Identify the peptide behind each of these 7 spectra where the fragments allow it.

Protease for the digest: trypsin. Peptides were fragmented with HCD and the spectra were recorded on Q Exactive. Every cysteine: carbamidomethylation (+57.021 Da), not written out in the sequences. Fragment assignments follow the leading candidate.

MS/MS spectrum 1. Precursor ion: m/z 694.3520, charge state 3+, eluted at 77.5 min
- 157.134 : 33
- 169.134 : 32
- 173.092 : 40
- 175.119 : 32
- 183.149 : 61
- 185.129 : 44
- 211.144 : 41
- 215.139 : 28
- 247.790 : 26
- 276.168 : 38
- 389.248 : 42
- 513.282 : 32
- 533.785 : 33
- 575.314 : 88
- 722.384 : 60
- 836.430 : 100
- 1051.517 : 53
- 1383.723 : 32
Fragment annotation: 175.119 (y1), 276.168 (y2), 389.248 (y3), 575.314 (y5), 722.384 (y6), 836.430 (y7), 185.129 (b2), 157.134 (a2), 173.092 (internal-AT), 183.149 (internal-PL-CO), 211.144 (internal-PL), 215.139 (internal-IT)
Possible identities: {"IAATWSPLGTDMNFGEITR at M+1": "90%"}

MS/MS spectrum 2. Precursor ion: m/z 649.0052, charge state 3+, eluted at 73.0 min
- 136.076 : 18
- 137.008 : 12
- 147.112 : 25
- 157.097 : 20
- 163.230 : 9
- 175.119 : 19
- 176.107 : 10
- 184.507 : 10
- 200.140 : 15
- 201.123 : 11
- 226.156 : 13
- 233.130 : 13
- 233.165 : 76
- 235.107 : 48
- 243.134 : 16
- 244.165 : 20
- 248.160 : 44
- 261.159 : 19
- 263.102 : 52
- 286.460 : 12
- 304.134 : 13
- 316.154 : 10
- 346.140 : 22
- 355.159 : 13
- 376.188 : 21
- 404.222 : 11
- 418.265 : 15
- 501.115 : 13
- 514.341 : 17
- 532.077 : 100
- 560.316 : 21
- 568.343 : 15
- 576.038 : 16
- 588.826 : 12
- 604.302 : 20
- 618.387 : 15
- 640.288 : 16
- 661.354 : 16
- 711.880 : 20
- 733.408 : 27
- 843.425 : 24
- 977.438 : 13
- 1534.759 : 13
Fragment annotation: 147.112 (y1), 248.160 (y2), 418.265 (y4), 618.387 (y6), 733.408 (y7), 588.826 (y11++), 261.159 (b2), 376.188 (b3), 201.123 (y4-NH3++), 233.165 (a2)
Possible identities: {"IFDFTSGSDKIDLSGITK at M+1": "90%"}

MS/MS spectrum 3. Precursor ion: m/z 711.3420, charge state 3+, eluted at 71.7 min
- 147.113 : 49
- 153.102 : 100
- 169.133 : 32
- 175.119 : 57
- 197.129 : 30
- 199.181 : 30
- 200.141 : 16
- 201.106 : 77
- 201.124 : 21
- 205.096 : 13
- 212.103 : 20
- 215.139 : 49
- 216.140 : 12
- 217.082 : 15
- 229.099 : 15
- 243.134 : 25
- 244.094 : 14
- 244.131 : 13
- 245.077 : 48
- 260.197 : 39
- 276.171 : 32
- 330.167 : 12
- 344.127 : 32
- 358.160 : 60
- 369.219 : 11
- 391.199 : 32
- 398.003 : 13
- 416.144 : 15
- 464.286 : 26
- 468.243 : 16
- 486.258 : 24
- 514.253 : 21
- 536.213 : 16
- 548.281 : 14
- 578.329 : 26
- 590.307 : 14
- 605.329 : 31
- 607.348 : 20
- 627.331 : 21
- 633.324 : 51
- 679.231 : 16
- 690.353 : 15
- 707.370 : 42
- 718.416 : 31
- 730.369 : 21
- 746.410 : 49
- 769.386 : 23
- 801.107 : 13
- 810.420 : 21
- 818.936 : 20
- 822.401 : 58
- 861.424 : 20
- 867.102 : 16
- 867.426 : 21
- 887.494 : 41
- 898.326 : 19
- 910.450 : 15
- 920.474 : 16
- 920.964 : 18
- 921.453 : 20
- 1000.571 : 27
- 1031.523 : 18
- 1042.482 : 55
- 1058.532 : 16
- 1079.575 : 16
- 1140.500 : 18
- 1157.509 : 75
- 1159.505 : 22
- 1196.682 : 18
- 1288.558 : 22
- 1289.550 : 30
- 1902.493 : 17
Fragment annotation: 147.113 (y1), 260.197 (y2), 464.286 (y4), 578.329 (y5), 707.370 (y6), 822.401 (y7), 1042.482 (y9), 1157.509 (y10), 1288.558 (y11), 276.171 (b2), 391.199 (b3), 633.324 (b5), 746.410 (b6), 690.353 (y6-NH3), 605.329 (a5), 718.416 (a6), 344.127 (internal-PMN[Deamidated]), 358.160 (internal-DEI), 416.144 (internal-DENG), 486.258 (internal-KDEI)
Possible identities: {"FKDEIIPMN[Deamidated]GYDENGFLK at M+1": "90%"}

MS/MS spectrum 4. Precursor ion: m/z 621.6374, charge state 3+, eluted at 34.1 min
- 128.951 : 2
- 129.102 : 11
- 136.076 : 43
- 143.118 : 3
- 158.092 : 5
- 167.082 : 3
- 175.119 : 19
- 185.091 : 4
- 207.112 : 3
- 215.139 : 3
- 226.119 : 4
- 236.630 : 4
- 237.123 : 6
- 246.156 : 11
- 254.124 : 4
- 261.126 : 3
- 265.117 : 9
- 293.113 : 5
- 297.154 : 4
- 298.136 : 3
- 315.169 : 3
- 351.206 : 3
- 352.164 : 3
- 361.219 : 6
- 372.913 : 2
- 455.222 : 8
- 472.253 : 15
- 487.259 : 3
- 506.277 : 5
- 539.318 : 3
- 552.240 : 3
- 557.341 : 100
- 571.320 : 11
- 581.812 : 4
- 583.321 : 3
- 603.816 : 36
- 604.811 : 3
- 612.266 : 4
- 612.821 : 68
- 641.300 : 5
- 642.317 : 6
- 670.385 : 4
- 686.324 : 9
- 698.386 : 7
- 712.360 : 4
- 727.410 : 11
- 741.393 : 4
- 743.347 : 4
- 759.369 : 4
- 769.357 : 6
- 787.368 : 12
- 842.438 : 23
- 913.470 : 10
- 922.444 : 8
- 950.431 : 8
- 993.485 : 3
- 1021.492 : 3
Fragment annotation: 175.119 (y1), 246.156 (y2), 472.253 (y4), 236.630 (y4++), 571.320 (y5), 670.385 (y6), 727.410 (y7), 842.438 (y8), 913.470 (y9), 686.324 (b6), 787.368 (b7), 950.431 (b8), 158.092 (y1-NH3), 455.222 (y4-NH3), 769.357 (b7-H2O), 759.369 (a7), 922.444 (a8), 136.076 (Imm-Y)
Possible identities: {"SRNQAETYAN[Deamidated]GVVPEAR": "90%"}

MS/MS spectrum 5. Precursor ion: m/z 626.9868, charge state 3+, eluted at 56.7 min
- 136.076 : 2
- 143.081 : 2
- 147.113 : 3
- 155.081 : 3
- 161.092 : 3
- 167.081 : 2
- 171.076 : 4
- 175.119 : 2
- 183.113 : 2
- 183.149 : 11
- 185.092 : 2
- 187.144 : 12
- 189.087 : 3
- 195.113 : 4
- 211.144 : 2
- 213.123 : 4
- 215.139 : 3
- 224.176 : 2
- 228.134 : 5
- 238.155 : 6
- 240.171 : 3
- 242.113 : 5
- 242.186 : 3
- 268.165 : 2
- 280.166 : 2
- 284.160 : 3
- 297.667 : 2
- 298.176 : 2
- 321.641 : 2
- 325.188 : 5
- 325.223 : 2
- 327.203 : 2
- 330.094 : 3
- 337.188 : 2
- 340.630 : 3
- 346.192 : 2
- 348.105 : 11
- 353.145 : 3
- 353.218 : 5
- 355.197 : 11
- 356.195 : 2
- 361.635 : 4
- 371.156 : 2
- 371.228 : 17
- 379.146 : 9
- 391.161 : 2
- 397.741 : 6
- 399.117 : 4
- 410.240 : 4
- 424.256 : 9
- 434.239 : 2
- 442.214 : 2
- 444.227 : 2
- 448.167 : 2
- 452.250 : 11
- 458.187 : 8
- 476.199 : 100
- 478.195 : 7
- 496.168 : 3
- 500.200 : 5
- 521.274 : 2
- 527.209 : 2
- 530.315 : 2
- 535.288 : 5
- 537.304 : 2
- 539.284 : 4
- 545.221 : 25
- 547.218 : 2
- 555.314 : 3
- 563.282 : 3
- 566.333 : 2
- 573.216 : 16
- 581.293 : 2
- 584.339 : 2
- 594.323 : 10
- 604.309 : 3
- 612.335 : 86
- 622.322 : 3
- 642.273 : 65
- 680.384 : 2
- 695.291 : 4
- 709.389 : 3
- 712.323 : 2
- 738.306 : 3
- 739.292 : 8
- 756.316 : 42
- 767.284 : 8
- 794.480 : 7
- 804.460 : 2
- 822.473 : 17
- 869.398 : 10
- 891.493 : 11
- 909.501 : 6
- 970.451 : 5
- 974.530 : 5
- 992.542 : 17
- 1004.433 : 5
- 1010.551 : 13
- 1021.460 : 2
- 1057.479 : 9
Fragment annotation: 175.119 (y1), 709.389 (y5), 355.197 (y5++), 822.473 (y6), 909.501 (y7), 712.323 (b8), 346.192 (y5-H2O++), 804.460 (y6-H2O), 891.493 (y7-H2O), 695.291 (b8-NH3), 136.076 (Imm-Y)
Possible identities: {"EAPGQAASEKSLYQSRR at M+1": "35%"}

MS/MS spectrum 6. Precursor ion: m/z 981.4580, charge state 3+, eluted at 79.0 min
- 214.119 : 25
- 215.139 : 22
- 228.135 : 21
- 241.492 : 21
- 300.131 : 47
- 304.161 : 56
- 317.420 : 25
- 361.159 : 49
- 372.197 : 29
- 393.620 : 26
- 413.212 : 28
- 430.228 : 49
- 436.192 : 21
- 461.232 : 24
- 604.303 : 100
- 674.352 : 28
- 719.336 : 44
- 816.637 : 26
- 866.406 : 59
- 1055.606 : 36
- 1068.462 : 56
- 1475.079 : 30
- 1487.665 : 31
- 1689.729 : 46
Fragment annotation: 304.161 (y2), 604.303 (y5), 719.336 (y6), 866.406 (y7), 1068.462 (y9), 1689.729 (y14), 300.131 (b4), 413.212 (b5), 215.139 (internal-TI), 228.135 (internal-GGI)
Possible identities: {"NAGGIGDGGNTILLANSYWSDFN[Deamidated]GKDER": "90%"}

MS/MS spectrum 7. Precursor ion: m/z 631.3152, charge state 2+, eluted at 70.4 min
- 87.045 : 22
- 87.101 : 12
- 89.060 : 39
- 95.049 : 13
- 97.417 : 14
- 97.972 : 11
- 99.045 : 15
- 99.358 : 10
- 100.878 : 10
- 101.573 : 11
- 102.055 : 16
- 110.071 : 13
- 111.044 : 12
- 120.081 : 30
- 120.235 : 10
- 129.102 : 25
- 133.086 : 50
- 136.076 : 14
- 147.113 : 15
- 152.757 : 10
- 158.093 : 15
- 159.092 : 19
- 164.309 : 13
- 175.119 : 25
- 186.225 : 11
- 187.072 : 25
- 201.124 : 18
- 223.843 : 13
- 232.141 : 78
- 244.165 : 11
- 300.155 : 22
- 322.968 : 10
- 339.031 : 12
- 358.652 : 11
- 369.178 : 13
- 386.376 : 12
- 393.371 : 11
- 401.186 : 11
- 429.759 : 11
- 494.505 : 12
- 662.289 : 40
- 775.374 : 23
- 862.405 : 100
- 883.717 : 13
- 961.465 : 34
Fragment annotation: 175.119 (y1), 232.141 (y2), 662.289 (y5), 775.374 (y6), 862.405 (y7), 961.465 (y8), 187.072 (b2), 300.155 (b3), 158.093 (y1-NH3), 201.124 (internal-SL), 102.055 (Imm-E), 159.092 (Imm-W)
Possible identities: {"ADIVSLWEDGR at M+1": "99%"}